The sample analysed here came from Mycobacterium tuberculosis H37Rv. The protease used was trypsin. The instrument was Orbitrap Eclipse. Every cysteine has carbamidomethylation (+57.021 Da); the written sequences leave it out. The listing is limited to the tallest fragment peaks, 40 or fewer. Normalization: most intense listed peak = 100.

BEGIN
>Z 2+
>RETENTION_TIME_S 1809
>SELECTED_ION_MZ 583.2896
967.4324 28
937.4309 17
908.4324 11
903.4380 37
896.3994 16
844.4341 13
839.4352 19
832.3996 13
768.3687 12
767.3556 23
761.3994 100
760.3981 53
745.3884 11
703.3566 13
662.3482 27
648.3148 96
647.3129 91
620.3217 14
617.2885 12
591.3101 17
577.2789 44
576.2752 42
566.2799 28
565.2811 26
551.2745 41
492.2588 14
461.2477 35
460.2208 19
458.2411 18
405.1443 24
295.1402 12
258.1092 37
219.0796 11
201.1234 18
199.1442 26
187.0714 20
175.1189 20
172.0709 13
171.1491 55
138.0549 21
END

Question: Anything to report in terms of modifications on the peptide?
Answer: Modified: yes (oxidation on M5 and oxidation on M9).

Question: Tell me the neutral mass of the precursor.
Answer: Computed: 1164.565 Da. Method: (m/z − 1.00728) × 2.

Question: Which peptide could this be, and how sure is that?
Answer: VVAEM(ox)QAVM(ox)R (confidence 0.99)

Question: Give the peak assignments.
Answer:
ion	m/z
a2+	171.1491
y8-CH4SO+	903.4380
y8+	967.4324
b2+	199.1442
y6+	767.3556
y1+	175.1189
y7+	896.3994
y4+	492.2588
y5+	620.3217
y6-CH4SO+	703.3566
b8+	844.4341
y7-CH4SO+	832.3996

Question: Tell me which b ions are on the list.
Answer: b2 and b8.